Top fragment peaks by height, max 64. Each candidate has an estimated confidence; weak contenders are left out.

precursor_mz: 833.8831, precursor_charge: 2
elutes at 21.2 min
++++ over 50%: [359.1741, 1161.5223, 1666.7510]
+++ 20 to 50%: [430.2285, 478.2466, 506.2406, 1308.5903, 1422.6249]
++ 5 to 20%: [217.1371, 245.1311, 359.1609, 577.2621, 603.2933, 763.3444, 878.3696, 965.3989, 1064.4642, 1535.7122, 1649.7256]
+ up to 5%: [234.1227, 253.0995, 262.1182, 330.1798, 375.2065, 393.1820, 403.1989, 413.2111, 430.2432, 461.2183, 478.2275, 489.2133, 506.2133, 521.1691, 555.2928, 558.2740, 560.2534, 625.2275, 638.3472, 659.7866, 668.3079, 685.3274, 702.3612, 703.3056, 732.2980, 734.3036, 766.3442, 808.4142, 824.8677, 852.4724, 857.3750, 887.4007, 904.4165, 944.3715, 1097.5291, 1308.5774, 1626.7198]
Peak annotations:
- 217.1371: a2
- 234.1227: NF-CO internal
- 245.1311: b2
- 262.1182: NF internal
- 359.1741: b3
- 430.2285: y4
- 478.2466: a4
- 489.2133: b4-NH3
- 506.2406: b4
- 577.2621: y5
- 603.2933: b5
- 685.3274: b6-NH3
- 702.3612: b6
- 703.3056: y12-NH3^2
- 732.2980: PVSDWM[Oxidation] internal
- 763.3444: y6
- 824.8677: p-H2O^2
- 878.3696: y7
- 887.4007: b8-NH3
- 904.4165: b8
- 965.3989: y8
- 1064.4642: y9
- 1161.5223: y10
- 1308.5903: y11
- 1422.6249: y12
- 1535.7122: y13
- 1666.7510: p
Putative peptide: MINFPVSDWM[Oxidation]PDAK
Confidence: 0.99
Next best: n/a
Modifications: oxidation on M10
Chemical formula: C75H111N17O22S2
Calculated monoisotopic mass: 1665.7531 Da
Precursor mass error: -0.9 ppm
Intensity explained: 87%
Bond coverage: 10 of 13
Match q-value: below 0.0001
Protein: succinate dehydrogenase (Amuc_0985, B2UQS9)
Taxon: Akkermansia muciniphila
Observed mass: 1665.752 Da

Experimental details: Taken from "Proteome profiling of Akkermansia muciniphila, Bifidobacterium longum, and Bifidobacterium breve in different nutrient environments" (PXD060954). The sample was prepared from Akkermansia muciniphila ATCC BAA-835. Sample conditions: strain: ATCC BAA-835; treatment: monoculture; medium: BHI base medium; material: cell pellet; time: 24 h. The enzyme used for digestion was trypsin. Mass spectrometer: timsTOF Pro.